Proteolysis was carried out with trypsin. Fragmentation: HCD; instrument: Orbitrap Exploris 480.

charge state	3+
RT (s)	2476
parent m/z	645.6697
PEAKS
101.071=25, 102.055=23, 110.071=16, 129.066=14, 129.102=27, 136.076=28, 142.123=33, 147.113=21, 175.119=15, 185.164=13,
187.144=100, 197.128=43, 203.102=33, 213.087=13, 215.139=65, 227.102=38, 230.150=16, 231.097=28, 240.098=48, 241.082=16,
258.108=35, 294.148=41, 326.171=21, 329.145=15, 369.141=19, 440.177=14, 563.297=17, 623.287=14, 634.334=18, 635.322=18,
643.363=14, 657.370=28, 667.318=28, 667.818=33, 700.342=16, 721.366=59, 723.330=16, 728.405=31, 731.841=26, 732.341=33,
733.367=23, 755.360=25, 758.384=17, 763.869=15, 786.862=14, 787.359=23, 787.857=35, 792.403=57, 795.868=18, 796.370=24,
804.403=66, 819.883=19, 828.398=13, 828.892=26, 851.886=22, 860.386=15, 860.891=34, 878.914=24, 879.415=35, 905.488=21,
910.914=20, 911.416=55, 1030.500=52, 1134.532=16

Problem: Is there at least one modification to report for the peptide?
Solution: Yes (oxidation on M14).

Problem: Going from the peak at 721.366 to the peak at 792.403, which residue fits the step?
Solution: The distance between the peaks is 71.037, which fits the residue mass of alanine (A), 71.037.

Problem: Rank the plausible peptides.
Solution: FTHLAYAPEIASAM[Oxidation]LQR [strong, 90%]

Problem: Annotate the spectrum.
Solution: Q immonium = 101.071; E immonium = 102.055; H immonium = 110.071; Y immonium = 136.076; y1+ = 175.119; y4+ = 563.297; y5+ = 634.334; y6-CH4SO+ = 657.370; y6+ = 721.366; y7-CH4SO+ = 728.405; b6+ = 733.367; y7+ = 792.403; b7+ = 804.403; y8+ = 905.488; b9+ = 1030.500